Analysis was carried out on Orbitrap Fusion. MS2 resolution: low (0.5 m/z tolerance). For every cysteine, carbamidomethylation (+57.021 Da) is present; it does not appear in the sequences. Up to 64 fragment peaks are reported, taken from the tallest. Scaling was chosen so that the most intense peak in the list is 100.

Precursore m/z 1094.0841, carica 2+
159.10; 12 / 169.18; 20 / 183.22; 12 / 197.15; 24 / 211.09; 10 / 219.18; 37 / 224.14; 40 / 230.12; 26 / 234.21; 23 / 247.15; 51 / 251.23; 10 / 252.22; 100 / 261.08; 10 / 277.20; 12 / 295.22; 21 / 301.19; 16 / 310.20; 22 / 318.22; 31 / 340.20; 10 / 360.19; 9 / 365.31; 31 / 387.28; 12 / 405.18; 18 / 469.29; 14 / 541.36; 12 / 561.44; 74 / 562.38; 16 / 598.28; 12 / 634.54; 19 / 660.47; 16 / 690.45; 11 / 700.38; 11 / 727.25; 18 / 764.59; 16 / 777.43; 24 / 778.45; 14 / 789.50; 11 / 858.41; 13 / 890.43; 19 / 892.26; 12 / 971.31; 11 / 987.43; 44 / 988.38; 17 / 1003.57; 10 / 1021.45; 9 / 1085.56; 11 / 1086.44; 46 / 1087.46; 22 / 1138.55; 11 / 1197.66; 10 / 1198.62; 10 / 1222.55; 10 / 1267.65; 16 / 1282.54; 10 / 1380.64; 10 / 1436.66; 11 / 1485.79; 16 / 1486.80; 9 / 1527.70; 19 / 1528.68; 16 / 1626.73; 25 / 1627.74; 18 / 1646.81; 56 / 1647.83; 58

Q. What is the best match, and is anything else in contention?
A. FVASK(+8.01)PLEEEEMEVPVLPK(+8.01) [very strong, 99%]

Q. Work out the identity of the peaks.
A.
| m/z | ion |
|---|---|
| 219.18 | a2 |
| 234.21 | y2-H2O |
| 247.15 | b2 |
| 252.22 | y2 |
| 301.19 | b3-NH3 |
| 318.22 | b3 |
| 365.31 | y3 |
| 387.28 | b4-H2O |
| 405.18 | b4 |
| 541.36 | b5 |
| 561.44 | y5 |
| 562.38 | y5 isotope |
| 634.54 | b11 2+ |
| 660.47 | y6 |
| 764.59 | b13 2+ |
| 789.50 | y7 |
| 892.26 | y15 2+ |
| 971.31 | y17 2+ |
| 1138.55 | b10 |
| 1267.65 | b11 |
| 1380.64 | b12-H2O |
| 1436.66 | y12 |
| 1527.70 | b13 |
| 1528.68 | b13 isotope |
| 1626.73 | b14 |
| 1627.74 | b14 isotope |
| 1646.81 | y14 |
| 1647.83 | y14 isotope |

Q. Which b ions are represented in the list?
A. b2, b3, b4, b5, b10, b11, b13 and b14.